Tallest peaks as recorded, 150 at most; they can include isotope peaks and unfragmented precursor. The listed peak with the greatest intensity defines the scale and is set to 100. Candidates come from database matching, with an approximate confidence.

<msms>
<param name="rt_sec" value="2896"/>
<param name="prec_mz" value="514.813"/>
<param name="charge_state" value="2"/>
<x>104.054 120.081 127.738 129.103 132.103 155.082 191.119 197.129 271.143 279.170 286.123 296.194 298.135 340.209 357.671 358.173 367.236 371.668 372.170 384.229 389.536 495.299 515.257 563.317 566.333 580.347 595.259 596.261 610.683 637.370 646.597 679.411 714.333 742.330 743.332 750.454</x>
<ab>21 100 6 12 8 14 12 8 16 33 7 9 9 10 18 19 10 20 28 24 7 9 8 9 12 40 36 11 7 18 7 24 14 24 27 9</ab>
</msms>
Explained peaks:
- 132.103: y1 +I
- 279.170: y2 +F
- 271.143: b3 +QAA
- 384.229: b4 +I
- 580.347: b6 +PV
- 679.411: b7 +V
- 750.454: b8 +A
- 563.317: b6-NH3
- 197.129: internal-PV
- 367.236: internal-PVVA
- 120.081: imm(F)
Best hit: QAAIPVVAFI
Match confidence: secure
Close rivals: none close
Modifications: none | Formula: C50H81N11O12 | Theoretical neutral mass: 1027.6066 Da | Share of listed intensity explained: 44% | Bonds covered: 6 of 9 | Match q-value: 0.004 | Taxon: Methanococcus maripaludis | Neutral mass: 1027.611 Da | Termini: one end was not made by the enzyme

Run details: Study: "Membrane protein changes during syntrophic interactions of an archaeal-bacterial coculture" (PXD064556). Organisms in this study: Nitratidesulfovibrio vulgaris str. Hildenborough and Methanococcus maripaludis S2. Protease for the digest: trypsin. Run on Orbitrap Exploris 480, fragmented with HCD.